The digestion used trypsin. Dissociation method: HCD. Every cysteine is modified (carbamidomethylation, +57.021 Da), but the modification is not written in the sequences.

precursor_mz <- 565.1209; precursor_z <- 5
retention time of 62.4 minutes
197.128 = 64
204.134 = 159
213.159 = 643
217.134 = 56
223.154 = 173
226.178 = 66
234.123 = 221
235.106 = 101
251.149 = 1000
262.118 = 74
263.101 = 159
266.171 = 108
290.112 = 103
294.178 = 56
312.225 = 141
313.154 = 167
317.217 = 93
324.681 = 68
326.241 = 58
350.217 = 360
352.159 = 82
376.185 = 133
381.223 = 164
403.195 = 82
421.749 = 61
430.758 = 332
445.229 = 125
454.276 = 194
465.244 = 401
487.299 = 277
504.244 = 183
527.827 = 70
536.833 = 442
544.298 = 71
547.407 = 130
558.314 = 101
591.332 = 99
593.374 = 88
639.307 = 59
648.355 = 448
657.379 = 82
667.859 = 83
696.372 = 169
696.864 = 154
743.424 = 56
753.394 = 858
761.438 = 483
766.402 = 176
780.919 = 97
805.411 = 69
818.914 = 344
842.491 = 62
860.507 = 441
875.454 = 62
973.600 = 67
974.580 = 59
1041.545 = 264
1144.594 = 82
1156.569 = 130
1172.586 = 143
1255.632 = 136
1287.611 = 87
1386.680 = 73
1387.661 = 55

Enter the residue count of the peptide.
Number of residues: 25.

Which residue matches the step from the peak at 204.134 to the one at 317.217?
The observed gap, 113.083, agrees with the residue mass of leucine or isoleucine (L/I), 113.084.

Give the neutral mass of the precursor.
Taking the proton mass 1.00728 off the m/z and then multiplying by 5 gives 2820.568 Da.

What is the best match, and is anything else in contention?
LHVDPENFRLLGNMIVIVLGHHLGK (confident, 99%)

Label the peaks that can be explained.
251.15 b2 | 753.39 b13^2 | 213.16 internal IV | 761.44 y7 | 648.36 y6 | 536.83 y10^2 | 860.51 y8 | 465.24 b4 | 350.22 b3 | 818.91 b14^2 | 430.76 y8^2 | 487.30 y9^2 | 234.12 internal NF-CO | 454.28 y4 | 223.15 a2 | 696.37 b12^2 | 381.22 y7^2 | 204.13 y2 | 312.23 internal VIV | 445.23 internal LGHH | 591.33 y5 | 317.22 y3 | 593.37 y11^2 | 667.86 b11^2 | 352.16 internal HVD | 403.20 b7^2 | 262.12 internal NF | 324.68 y6^2 | 875.45 b15^2 | 326.24 internal IVI

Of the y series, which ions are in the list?
y2, y3, y4, y5, y6, y7, y8, y9, y10 and y11.

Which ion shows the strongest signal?
You are looking at b2 at m/z 251.149, which corresponds to the first 2 residues (LH), charge 1+.

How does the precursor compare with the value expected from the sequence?
The theoretical value, m/z 565.1190, yields a relative error of +3.4 ppm.

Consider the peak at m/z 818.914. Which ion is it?
The signal at m/z 818.914 is annotated b14^2: the first 14 residues (LHVDPENFRLLGNM), charge 2+.